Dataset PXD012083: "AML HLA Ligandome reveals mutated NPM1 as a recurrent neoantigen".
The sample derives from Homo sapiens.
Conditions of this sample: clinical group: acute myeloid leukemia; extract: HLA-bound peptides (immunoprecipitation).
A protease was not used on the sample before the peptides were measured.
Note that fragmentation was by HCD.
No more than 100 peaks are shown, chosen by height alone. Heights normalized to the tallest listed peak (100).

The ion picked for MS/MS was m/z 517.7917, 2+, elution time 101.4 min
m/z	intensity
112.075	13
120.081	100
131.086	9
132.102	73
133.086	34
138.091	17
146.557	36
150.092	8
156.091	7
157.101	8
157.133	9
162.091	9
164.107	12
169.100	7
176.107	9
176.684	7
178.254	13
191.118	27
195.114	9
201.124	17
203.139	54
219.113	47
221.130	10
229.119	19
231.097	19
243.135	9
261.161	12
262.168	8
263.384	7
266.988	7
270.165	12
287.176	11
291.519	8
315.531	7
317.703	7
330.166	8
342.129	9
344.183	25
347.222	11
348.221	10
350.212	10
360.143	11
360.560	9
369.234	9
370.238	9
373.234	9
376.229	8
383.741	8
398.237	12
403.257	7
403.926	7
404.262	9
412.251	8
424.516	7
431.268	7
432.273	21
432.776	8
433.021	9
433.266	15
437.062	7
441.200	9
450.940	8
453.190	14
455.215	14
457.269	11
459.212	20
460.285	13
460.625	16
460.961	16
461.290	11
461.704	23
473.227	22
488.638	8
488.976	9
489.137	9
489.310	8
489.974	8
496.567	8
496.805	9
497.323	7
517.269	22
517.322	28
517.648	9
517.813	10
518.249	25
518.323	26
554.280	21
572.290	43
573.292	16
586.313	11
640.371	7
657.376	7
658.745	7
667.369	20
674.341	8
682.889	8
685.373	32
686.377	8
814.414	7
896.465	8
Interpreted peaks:
* 120.081 = imm F
* 132.102 = y1
* 201.124 = a2
* 203.139 = y2
* 229.119 = b2
* 330.166 = b3
* 342.129 = internal-ETE-H2O
* 344.183 = internal-TEL
* 350.212 = y3
* 360.143 = internal-ETE
* 441.200 = b4-H2O
* 457.269 = internal-TELI
* 459.212 = b4
* 473.227 = internal-ETEL
* 554.280 = b5-H2O
* 572.290 = b5
* 573.292 = b5 isotope
* 667.369 = b6-H2O
* 685.373 = b6
* 686.377 = b6 isotope
Putative IDs:
* VETELIFAL, probability 99%
Elemental formula: C49H79N9O15 | Mass error: -0.7 ppm | Protein match: Clathrin heavy chain 1 (CLTC, Q00610) | Residues: 1169-1177 | Taxon: Homo sapiens | Observed mass: 1033.569 Da | Stretches of unproven order: V1-E2